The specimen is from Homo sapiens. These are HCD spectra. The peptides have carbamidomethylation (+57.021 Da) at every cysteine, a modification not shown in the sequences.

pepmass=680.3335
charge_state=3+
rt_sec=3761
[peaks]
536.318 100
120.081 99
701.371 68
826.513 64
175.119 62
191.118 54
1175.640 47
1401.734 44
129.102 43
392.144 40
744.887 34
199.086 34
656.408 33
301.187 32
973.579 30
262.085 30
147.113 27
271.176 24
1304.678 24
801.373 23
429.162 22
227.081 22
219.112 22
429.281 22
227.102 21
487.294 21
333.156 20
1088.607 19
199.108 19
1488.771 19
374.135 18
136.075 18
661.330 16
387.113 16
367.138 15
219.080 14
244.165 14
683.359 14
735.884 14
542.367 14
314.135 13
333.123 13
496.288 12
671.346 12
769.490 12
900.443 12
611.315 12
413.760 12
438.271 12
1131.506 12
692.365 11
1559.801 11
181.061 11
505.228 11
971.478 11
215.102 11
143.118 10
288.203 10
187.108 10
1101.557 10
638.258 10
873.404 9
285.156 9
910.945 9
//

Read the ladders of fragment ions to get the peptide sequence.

Precursor neutral mass is 2037.979 Da (m/z 680.3335, charge state 3+).

The y-ion series, read from the C-terminus, with a start of 19.018 (water plus a proton):
y1 147.113: +128.095 = K
y2 244.165: +97.052 = P
y3 301.187: +57.022 = G
y4 429.281: +128.094 = K
y5 542.367: +113.086 = L/I
y6 656.408: +114.041 = N
y7 769.490: +113.082 = L/I
y8 826.513: +57.023 = G
y9 973.579: +147.066 = F
y10 1088.607: +115.028 = D
y11 1175.640: +87.033 = S
y12 1304.678: +129.038 = E
y13 1401.734: +97.056 = P
y14 1488.771: +87.037 = S
y15 1559.801: +71.030 = A
Remainder from the last y ion to MH+: 479.18 = an unassigned stretch

b series, read from the N-terminus, beginning at a proton (1.007):
b2 219.112: +218.105 = a gap (could be A + F, in either order)
b3 333.156: +114.044 = N
b? 638.258: +305.102 = an unassigned stretch

Given the precursor mass, the b ion at 333.156 and the y ion at 1559.801 break bonds that are 147.04 apart: M(+15.99)

Result: <218.105>NM[Oxidation]ASPESDFGLNLKGPK, incomplete where a mass is shown. Leu and Ile weigh the same, so both are written L.

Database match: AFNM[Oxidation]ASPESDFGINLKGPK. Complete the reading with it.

218.105 = AF (calculated 218.106)
Peptide mass: 2037.983 Da (calculated).

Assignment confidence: high, 99%
Assigned peaks: 120.081 (immonium F); 129.102 (y(1)-H2O+); 147.113 (y(1)+); 191.118 (a(2)+); 199.108 (PE-CO internal); 219.080 (M[Oxidation]A internal); 219.112 (b(2)+); 227.102 (PE internal); 244.165 (y(2)+); 262.085 (NM[Oxidation] internal); 285.156 (GIN internal); 301.187 (y(3)+); 314.135 (SPE internal); 333.123 (NM[Oxidation]A internal); 333.156 (b(3)+); 413.760 (y(8)++); 429.162 (PESD internal); 429.281 (y(4)+); 487.294 (y(9)++); 542.367 (y(5)+); 638.258 (b(6)+); 656.408 (y(6)+); 692.365 (y(13)-H2O++); 701.371 (y(13)++); 735.884 (y(14)-H2O++); 744.887 (y(14)++); 769.490 (y(7)+); 826.513 (y(8)+); 910.945 (y(17)++); 973.579 (y(9)+); 1088.607 (y(10)+); 1175.640 (y(11)+); 1304.678 (y(12)+); 1401.734 (y(13)+); 1488.771 (y(14)+); 1559.801 (y(15)+)